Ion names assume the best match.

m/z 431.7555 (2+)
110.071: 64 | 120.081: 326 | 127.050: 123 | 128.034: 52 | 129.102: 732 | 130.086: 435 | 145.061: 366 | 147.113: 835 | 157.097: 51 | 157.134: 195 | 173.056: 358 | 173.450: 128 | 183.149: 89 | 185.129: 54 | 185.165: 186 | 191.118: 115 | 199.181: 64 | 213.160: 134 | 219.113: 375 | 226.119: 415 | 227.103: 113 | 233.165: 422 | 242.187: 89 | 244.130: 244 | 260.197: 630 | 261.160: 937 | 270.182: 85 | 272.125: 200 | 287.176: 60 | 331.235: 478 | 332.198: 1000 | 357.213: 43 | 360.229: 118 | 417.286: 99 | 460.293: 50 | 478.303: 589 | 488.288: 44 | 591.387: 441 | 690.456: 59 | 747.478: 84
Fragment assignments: y1 at 147.11, y2 at 260.20, y3 at 331.24, y4 at 478.30, y5 at 591.39, y6 at 690.46, y7 at 747.48, b2 at 173.06, b3 at 272.13, y1-H2O at 129.10, y1-NH3 at 130.09, y2-H2O at 242.19, y4-H2O at 460.29, a2 at 145.06, a3 at 244.13, int. GV at 157.10, int. AI-CO at 157.13, int. AI at 185.13, int. VL-CO at 185.17, int. FA-CO at 191.12, int. VL at 213.16, int. FA at 219.11, int. LF-CO at 233.17, int. LF at 261.16, int. GVL at 270.18, int. LFA at 332.20, int. VLF at 360.23, imm. F at 120.08
Likeliest peptide: N[Deamidated]GVLFAIK
Reliability: 99%
Modified residues: deamidation on N1
Chemical formula: C41H67N9O11
Calculated monoisotopic mass: 861.4960 Da
Share of listed intensity explained: 88%
Bonds covered: 7 of 7
Species: Fusobacterium nucleatum
Measured neutral mass: 861.496 Da
Order not fixed by the main ion series: none

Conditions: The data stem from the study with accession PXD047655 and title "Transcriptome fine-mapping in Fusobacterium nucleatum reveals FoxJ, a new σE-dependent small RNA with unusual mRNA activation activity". The sample was sourced from Fusobacterium nucleatum subsp. nucleatum ATCC 23726. Sample details: strain: ATCC 23726; material: cells; genome: NZ_CP028109.1. Digest: trypsin. Recorded with HCD fragmentation (instrument: Orbitrap Fusion).